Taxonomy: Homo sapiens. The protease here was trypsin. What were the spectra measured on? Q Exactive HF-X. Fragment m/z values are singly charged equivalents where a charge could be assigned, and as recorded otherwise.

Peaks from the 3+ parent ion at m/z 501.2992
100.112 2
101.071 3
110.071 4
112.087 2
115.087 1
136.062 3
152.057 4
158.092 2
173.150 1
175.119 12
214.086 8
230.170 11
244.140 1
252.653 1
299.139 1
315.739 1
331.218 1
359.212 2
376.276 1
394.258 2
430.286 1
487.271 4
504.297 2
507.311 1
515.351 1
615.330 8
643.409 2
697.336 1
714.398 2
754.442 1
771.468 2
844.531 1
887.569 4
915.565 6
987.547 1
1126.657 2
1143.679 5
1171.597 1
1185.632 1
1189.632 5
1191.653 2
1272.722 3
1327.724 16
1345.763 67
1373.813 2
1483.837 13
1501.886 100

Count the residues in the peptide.
8 residues in total.

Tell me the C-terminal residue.
R = arginine.

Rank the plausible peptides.
  [+229.1629]-EQQVQQK[+229.1629]R (99%)

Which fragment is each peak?
1501.886 (precursor) | 175.119 (y1) | 230.170 (tag ion) | 615.330 (b3) | 1143.679 (y7) | 887.569 (y5) | 487.271 (b2) | 101.071 (immonium Q) | 714.398 (b4) | 359.212 (b1) | 158.092 (y1-NH3) | 112.087 (immonium R-NH3) | 1126.657 (y7-NH3) | 771.468 (y4-NH3) | 643.409 (y3-NH3) | 515.351 (y2-NH3) | 331.218 (a1)